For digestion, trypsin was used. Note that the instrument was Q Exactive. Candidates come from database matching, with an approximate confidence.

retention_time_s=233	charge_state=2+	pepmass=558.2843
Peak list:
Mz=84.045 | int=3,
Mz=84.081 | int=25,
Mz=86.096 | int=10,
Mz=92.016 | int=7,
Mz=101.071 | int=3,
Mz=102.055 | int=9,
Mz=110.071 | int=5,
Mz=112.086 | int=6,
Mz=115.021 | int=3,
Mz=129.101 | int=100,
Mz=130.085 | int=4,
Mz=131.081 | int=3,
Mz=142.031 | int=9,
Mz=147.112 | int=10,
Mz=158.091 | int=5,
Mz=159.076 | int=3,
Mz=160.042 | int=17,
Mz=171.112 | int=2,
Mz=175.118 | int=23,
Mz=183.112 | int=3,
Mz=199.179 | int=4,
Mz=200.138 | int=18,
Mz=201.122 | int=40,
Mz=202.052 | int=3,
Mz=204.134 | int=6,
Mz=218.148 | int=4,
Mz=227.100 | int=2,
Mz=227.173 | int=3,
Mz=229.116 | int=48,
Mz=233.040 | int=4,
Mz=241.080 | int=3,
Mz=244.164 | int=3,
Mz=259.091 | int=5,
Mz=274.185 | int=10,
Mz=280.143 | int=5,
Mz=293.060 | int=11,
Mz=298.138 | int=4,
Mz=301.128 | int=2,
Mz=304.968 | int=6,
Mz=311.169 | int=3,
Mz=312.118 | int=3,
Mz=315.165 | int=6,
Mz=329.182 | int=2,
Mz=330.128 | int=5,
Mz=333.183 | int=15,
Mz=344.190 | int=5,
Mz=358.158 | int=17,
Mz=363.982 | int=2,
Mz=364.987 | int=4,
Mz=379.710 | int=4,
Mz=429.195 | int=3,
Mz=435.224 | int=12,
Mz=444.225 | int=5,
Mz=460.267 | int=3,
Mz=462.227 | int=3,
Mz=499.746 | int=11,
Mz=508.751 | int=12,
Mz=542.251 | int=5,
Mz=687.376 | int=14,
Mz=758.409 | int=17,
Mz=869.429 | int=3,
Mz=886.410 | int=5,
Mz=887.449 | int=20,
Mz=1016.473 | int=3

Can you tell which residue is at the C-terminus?
Arginine, R.

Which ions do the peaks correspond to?
* 84.045 = imm. E-H2O
* 84.081 = imm. K-NH3
* 102.055 = imm. E
* 112.086 = imm. R-NH3
* 131.081 = internal AS-CO
* 158.091 = y1-NH3
* 159.076 = internal AS
* 175.118 = y1
* 200.138 = internal AK
* 201.122 = a2
* 227.100 = internal PE
* 229.116 = b2
* 241.080 = internal EE-H2O
* 259.091 = internal EE
* 280.143 = y5++
* 298.138 = internal PEA
* 311.169 = internal EAK-H2O
* 312.118 = internal EEA-H2O
* 329.182 = internal EAK
* 330.128 = internal EEA
* 333.183 = y3
* 344.190 = y6++
* 358.158 = b3
* 379.710 = y7++
* 429.195 = b4
* 435.224 = y8-H2O++
* 444.225 = y8++
* 462.227 = y4
* 499.746 = y9-H2O++
* 508.751 = y9++
* 542.251 = y5-NH3
* 687.376 = y6
* 758.409 = y7
* 887.449 = y8

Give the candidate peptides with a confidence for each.
1. VEEAKPEASR - 0.99

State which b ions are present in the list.
b2, b3 and b4.

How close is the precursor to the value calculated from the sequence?
Theory gives m/z 558.2882; the error is then -7.0 ppm.